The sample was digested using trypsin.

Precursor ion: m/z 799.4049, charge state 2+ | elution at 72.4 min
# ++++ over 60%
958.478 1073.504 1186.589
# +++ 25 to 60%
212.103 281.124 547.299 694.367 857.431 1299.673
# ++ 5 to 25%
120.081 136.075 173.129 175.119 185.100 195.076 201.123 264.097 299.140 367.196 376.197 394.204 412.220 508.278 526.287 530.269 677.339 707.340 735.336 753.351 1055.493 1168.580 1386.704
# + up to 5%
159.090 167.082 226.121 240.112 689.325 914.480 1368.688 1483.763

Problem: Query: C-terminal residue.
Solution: Arginine (R)

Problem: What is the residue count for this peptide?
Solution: The peptide is 13 residues long.

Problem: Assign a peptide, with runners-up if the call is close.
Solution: NPSLLDTYFPQFR, 0.99

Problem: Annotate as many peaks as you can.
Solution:
- 120.081: immonium F
- 136.075: immonium Y
- 173.129: int(SL-28)
- 175.119: y1
- 195.076: b2-17
- 201.123: int(SL)
- 212.103: b2
- 226.121: int(PQ)
- 281.124: b3-18
- 394.204: b4-18
- 412.220: b4
- 508.278: b5-17
- 526.287: int(PSLLD)
- 530.269: y4-17
- 547.299: y4
- 677.339: y5-17
- 694.367: y5
- 857.431: y6
- 958.478: y7
- 1055.493: y8-18
- 1073.504: y8
- 1168.580: y9-18
- 1186.589: y9
- 1299.673: y10
- 1368.688: y11-18
- 1386.704: y11
- 1483.763: y12

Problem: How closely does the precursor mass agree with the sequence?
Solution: The error is +1.0 ppm relative to the theoretical m/z of 799.4041.

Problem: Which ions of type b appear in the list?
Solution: b2 and b4.

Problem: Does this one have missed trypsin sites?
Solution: None were missed.

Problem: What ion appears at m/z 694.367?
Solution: m/z 694.367 = y5; the last 5 residues (FPQFR), charge 1+.